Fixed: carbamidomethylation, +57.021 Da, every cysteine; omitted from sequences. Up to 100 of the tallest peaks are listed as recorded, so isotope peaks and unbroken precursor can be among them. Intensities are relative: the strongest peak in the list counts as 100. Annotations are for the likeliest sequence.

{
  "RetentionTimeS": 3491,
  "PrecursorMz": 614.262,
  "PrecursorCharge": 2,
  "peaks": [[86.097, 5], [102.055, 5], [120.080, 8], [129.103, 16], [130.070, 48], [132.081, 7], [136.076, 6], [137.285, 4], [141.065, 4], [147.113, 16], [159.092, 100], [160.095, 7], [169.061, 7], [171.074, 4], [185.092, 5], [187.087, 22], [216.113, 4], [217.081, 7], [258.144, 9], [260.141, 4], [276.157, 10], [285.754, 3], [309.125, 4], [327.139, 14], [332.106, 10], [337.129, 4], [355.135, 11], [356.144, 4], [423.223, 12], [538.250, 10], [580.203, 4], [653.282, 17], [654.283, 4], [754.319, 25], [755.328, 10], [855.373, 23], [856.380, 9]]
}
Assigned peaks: 147.113: y1 | 276.157: y2 | 423.223: y3 | 538.250: y4 | 653.282: y5 | 327.139: y5(2+) | 754.319: y6 | 855.373: y7 | 129.103: y1-H2O | 258.144: y2-H2O | 169.061: b2-H2O | 355.135: b3-H2O | 102.055: a1 | 217.081: int TD | 332.106: int TDD | 120.080: Imm-F | 159.092: Imm-W | 160.095: Imm-W 13C | 654.283: y5 13C | 755.328: y6 13C | 856.380: y7 13C
Candidates, best first:
- EGWTTDDFEK: 99%
Mods: none | Calculated mass: 1226.5091 Da | Explained intensity: 72% | Bond coverage: 7 of 9 | Protein match: Sugar ABC transporter, sugar-binding protein (SPD_1495, A0A0H2ZL68) | Residues: 183-192 | Species: Streptococcus pneumoniae | Precursor neutral mass: 1226.509 Da

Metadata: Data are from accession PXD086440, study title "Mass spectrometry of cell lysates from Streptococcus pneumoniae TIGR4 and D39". Organisms in this study: Streptococcus pneumoniae TIGR4 and Streptococcus pneumoniae D39. Conditions of this sample: strain: TIGR4; genotype: wild type; material: cell lysate; extract: size-exclusion fractions 4-5, >10 kDa, SDS-PAGE band. The proteins were cleaved with trypsin. Instrument = Q Exactive HF.